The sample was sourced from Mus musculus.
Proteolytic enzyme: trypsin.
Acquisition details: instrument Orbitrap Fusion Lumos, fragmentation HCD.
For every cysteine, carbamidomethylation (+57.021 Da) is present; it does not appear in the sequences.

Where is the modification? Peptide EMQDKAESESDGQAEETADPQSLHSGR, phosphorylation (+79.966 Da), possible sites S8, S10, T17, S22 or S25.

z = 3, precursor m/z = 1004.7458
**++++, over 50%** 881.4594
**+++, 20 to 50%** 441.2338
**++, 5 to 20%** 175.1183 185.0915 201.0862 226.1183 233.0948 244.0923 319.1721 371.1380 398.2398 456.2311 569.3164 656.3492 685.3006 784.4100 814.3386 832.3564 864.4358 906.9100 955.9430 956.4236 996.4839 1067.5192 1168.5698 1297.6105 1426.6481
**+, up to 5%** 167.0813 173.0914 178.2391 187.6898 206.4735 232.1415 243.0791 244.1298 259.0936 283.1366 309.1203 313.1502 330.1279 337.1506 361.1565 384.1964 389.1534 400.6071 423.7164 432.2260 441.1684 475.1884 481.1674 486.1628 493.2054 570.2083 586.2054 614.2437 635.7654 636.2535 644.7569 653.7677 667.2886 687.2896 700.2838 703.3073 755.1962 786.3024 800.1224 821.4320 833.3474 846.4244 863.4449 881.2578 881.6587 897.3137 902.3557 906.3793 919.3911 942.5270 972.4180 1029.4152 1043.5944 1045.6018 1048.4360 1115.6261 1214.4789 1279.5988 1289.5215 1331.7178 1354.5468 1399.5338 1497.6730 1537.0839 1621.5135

Localization to S10 is in line with b8 at 919.3911 and b9 at 1048.4360; localization to S8 is not. Fits S10, not T17: y11 at 1168.5698, y12 at 1297.6105 and y13 at 1426.6481. Placement on S10 fits y8 2+ at 441.2338, y6 at 656.3492 and y8 at 881.4594; placement on S22 does not. The site turns out to be S10: EMQDKAESES[Phospho]DGQAEETADPQSLHSGR.

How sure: highly likely, 95%
Peak labels:
173.0914  internal-TA
175.1183  y1
201.0862  internal-AE
226.1183  internal-PQ
232.1415  y2
233.0948  a2
243.0791  b2-H2O
244.0923  internal-QD
244.1298  internal-DK
259.0936  internal-EE
313.1502  internal-PQS
319.1721  y3
330.1279  internal-AEE
361.1565  a3
371.1380  b3-H2O
384.1964  y7-NH3 2+
389.1534  b3
432.2260  y8-H2O 2+
441.2338  y8 2+
456.2311  y4
486.1628  b4-H2O
569.3164  y5
656.3492  y6
685.3006  b6-H2O
703.3073  b6
784.4100  y7
814.3386  b7-H2O
832.3564  b7
863.4449  y8-H2O
864.4358  y8-NH3
881.4594  y8
902.3557  b8-NH3
919.3911  b8
996.4839  y9
1048.4360  b9
1067.5192  y10
1168.5698  y11
1279.5988  y12-H2O
1297.6105  y12
1426.6481  y13
1497.6730  y14